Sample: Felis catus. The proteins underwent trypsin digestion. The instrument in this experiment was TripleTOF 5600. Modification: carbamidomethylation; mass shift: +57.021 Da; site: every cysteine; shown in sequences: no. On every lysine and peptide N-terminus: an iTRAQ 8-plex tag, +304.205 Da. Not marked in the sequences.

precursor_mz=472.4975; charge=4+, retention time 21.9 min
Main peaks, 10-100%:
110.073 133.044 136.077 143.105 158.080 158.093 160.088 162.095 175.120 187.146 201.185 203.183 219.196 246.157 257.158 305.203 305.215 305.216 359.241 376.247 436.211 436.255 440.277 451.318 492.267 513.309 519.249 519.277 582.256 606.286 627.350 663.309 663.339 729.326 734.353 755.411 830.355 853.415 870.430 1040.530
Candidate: AHNQDLGLAGSCLAR
Confidence: very strong
Also possible: none
Molecular formula: C71[13C]7H131N26[15N]O25S | Mass error: -6.7 ppm | Intensity explained: 60% | Backbone bonds with an ion: 12 of 14 | From protein: Collagen IV NC1 domain-containing protein (COL4A2, A0ABI7WGK8) | Location: 1526-1540 | Measured neutral mass: 1885.961 Da | Order not shown by the fragments: A9-S11
Matched peaks:
immonium H 110.07
immonium C(cam) 133.04
y1-NH3 158.09
y1 175.12
y2 246.16
b2 2+ 257.16
intact tag 305.22
y3 359.24
b1 376.25
b6 2+ 492.27
b2 513.31
y4 519.28
b3 627.35
y7 734.35
b4 755.41
b5-NH3 853.42
b5 870.43
b7 1040.53